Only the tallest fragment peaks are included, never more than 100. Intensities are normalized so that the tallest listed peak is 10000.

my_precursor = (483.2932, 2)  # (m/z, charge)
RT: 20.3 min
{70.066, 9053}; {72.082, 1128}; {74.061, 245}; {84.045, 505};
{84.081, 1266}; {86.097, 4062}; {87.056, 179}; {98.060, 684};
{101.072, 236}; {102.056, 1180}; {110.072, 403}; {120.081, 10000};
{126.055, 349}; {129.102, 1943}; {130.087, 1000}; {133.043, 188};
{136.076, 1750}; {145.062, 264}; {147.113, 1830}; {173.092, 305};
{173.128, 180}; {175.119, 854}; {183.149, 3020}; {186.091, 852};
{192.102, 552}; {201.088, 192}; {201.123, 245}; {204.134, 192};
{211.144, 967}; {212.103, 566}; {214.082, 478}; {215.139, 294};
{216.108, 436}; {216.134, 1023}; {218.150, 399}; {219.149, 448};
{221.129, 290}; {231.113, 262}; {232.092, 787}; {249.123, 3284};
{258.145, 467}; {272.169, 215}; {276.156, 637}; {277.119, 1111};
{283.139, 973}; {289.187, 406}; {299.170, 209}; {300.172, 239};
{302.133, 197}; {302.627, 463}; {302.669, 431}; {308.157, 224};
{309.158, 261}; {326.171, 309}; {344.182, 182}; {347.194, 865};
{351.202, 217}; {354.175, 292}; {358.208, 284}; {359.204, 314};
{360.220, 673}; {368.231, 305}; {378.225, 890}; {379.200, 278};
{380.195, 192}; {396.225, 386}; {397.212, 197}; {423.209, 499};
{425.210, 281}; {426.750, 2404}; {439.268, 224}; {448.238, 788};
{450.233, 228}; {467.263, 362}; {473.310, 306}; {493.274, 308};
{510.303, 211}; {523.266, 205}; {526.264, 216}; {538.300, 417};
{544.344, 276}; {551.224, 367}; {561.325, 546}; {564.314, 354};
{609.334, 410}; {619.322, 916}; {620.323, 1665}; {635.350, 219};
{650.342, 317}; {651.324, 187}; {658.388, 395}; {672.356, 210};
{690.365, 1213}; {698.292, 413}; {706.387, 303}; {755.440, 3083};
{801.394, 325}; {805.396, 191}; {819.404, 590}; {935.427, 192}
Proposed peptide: LPPNAIAAAK
P(correct): 0.99
Lower-ranked matches: nothing close
Calculated mass: 964.5706 Da; Precursor error: +1.3 ppm; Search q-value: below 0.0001; Taxon: Echinococcus multilocularis; Precursor neutral mass: 964.572 Da; Residues whose order the peaks leave open: none
Peak identities: 147.113 [y1], 218.150 [y2], 289.187 [y3], 360.220 [y4], 473.310 [y5], 544.344 [y6], 658.388 [y7], 755.440 [y8], 378.225 [y8++], 426.750 [y9++], 211.144 [b2], 493.274 [b5], 129.102 [y1-H2O], 130.087 [y1-NH3], 201.123 [y2-NH3], 183.149 [a2], 283.139 [internal PNA], 299.170 [internal NAI], 380.195 [internal PPNA], 396.225 [internal PNAI], 467.263 [internal PNAIA], 538.300 [internal PNAIAA], 564.314 [internal PPNAIA], 70.066 [imm. P], 84.081 [imm. K-NH3], 86.097 [imm. L/I], 87.056 [imm. N]
Likely also present: FEELTAEK (2+), giving 276.156 [y2], 277.119 [b2], 347.194 [y3], 448.238 [y4], 561.325 [y5], 690.365 [y6], 819.404 [y7]

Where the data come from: The biological material was derived from Echinococcus multilocularis. Recorded for this sample: material: metacestode vesicle tissue; method: nanoLC C18, Q Exactive, data-dependent label-free. Protease for the digest: trypsin. Frag. method: HCD.